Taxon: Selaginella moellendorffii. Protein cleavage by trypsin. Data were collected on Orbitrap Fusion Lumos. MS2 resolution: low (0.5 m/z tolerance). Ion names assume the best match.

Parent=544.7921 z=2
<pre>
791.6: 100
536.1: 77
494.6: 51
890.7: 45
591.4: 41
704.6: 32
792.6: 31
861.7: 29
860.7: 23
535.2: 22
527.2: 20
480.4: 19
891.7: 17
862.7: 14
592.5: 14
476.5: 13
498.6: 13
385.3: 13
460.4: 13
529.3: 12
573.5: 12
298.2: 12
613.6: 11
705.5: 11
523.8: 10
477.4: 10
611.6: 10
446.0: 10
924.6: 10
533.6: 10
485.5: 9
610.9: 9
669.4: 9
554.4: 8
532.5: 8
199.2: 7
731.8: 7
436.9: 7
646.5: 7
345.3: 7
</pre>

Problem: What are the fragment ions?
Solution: b2 at 199.2; b3 at 298.2; y3 at 345.3; b4 at 385.3; y8-H2O++ at 436.9; y8++ at 446.0; y4 at 476.5; b5-H2O at 480.4; y9++ at 494.6; b5 at 498.6; precursor-H2O++ at 536.1; y5-H2O at 573.5; y5 at 591.4; y5 M+1 at 592.5; b6 at 613.6; y6 at 704.6; y6 M+1 at 705.5; y7 at 791.6; y7 M+1 at 792.6; y8 at 890.7; y8 M+1 at 891.7

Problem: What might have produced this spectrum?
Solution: TPVSIDMLGR - very high, 99%

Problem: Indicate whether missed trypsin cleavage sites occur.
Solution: Missed cleavages: none.

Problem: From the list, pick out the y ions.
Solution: y3, y4, y5, y6, y7, y8 and y9.

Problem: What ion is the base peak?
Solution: The annotation at m/z 791.6 is y7, which stands for the last 7 residues (SIDMLGR), charge 1+.

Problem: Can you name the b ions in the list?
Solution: b2, b3, b4, b5 and b6.